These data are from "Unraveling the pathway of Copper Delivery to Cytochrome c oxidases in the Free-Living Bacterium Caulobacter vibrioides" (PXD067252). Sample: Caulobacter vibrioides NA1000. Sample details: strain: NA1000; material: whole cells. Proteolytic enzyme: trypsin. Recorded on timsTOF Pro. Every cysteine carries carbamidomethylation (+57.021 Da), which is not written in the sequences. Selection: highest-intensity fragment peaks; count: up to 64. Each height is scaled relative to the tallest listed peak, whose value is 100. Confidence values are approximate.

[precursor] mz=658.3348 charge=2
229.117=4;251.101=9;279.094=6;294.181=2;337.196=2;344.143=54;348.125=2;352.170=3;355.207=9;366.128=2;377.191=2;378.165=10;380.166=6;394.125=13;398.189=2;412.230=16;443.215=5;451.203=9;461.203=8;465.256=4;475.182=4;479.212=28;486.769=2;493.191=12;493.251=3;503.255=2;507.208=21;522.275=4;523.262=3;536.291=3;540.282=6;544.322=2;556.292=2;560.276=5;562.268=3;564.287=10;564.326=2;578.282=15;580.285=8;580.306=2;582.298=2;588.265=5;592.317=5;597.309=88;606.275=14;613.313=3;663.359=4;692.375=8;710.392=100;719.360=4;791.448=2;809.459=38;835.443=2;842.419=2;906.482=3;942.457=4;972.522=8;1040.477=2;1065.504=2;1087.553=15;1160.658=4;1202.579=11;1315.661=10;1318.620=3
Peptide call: LDDYVIGQGHAK [99%]
Error: -1.3 ppm | Matched intensity: 80% | Cleavages seen: 9 of 11 | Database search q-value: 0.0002 | Cleavage: one end was not made by the enzyme
Fragment matches: 229.117 -> b2 | 251.101 -> int(DY-28) | 279.094 -> int(DY) | 337.196 -> y3-18 | 344.143 -> b3 | 355.207 -> y3 | 378.165 -> int(DYV) | 380.166 -> int(GQGH) | 394.125 -> int(DDY) | 412.230 -> y4 | 479.212 -> a4 | 486.769 -> y9^2+ | 493.191 -> int(DDYV) | 507.208 -> b4 | 523.262 -> y5-17 | 540.282 -> y5 | 578.282 -> a5 | 580.285 -> y6-17 | 588.265 -> b5-18 | 597.309 -> y6 | 606.275 -> b5 | 710.392 -> y7 | 719.360 -> b6 | 809.459 -> y8 | 972.522 -> y9 | 1087.553 -> y10 | 1202.579 -> y11 | 1315.661 -> parent